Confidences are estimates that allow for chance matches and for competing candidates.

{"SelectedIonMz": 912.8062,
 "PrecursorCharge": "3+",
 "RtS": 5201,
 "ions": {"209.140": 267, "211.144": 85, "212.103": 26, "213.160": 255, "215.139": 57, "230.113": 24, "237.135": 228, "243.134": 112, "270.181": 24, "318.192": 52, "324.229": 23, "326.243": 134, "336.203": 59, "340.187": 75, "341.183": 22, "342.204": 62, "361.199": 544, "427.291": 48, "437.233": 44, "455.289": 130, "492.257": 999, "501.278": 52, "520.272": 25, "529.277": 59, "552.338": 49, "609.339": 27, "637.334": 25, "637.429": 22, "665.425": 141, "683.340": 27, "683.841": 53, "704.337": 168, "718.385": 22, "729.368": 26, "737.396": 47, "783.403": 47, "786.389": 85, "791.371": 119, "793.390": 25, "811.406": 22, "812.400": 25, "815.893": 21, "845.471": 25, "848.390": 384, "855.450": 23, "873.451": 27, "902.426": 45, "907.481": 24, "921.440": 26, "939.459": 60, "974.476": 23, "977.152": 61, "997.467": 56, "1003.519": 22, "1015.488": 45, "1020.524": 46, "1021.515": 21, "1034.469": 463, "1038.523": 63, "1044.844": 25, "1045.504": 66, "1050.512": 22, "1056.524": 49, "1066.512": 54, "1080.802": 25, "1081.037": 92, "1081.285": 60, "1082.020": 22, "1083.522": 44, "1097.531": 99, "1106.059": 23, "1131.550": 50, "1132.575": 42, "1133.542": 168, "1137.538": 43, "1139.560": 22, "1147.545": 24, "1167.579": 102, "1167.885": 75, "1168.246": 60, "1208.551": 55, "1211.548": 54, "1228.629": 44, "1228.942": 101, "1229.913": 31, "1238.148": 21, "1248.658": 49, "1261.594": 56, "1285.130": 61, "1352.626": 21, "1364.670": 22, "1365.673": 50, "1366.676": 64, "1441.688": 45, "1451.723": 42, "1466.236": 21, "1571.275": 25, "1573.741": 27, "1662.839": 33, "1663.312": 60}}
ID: LVLEPIPTAATGPGGTQVWGSPDPGYR
P(correct): 0.99
Modified residues: none | Mass error: +1.8 ppm | Matched intensity: 47% | Bonds covered: 14 of 26 | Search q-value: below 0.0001
Peak annotations:
mz,ion
492.257,y4
704.337,y6
791.371,y7
848.390,y8
1034.469,y9
1133.542,y10
1261.594,y11
1573.741,y15
815.893,y16^2
213.160,b2
326.243,b3
455.289,b4
552.338,b5
665.425,b6
427.291,a4
637.429,a6
211.144,PI internal
212.103,GPG internal
215.139,LE-28 internal
230.113,TQ internal
243.134,LE internal
340.187,LEP internal
341.183,PTAA internal
342.204,VLE internal

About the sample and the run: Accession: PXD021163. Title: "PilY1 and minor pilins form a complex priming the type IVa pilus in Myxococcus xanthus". The sample analysed here came from Myxococcus xanthus DK 1622. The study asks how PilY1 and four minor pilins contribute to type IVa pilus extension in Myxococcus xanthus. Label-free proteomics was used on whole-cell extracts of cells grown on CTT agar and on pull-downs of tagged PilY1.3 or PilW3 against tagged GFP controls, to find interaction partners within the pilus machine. Sample conditions: strain: DK1622 derivative. Proteolysis was carried out with trypsin. Data acquired on Q Exactive.